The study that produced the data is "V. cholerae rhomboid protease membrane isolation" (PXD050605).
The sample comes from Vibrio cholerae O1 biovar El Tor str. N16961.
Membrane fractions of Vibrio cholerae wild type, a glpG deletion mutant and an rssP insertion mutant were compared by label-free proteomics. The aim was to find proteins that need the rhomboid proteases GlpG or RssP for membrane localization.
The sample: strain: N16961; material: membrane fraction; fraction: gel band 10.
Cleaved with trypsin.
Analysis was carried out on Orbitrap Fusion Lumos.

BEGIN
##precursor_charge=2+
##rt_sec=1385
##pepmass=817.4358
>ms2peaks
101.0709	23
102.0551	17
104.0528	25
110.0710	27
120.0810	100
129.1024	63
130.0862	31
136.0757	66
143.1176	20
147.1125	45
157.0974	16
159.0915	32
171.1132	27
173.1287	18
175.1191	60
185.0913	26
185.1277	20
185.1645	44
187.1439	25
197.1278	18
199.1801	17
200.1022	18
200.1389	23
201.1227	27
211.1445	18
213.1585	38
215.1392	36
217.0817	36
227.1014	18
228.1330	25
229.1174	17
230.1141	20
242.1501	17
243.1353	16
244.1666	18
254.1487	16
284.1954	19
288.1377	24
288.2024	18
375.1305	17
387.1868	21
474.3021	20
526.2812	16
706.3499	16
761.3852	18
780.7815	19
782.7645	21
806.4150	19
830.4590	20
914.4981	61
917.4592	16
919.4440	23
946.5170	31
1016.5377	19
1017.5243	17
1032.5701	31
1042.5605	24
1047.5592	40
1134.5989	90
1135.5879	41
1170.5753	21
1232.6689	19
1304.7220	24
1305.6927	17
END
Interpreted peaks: 175.1191: y1 +R, 288.2024: y2 +L, 474.3021: y4 +SV, 946.5170: y8, 1047.5592: y9 +T, 1134.5989: y10 +S, 217.0817: b2 +SE, 387.1868: b4 +IG, 102.0551: immonium E
Peptide candidates: {"SEIGLSTTEIESVLR": "99%"}
Precursor error: +0.0 ppm
From protein: Methyltransferase, putative (VC_A0832, Q9KLB4)
Residues: 165-179
Taxon: Vibrio cholerae
Neutral mass: 1632.857 Da
Residues the ladder does not order: S1-E2, I3-G4, T8-E11, S12-V13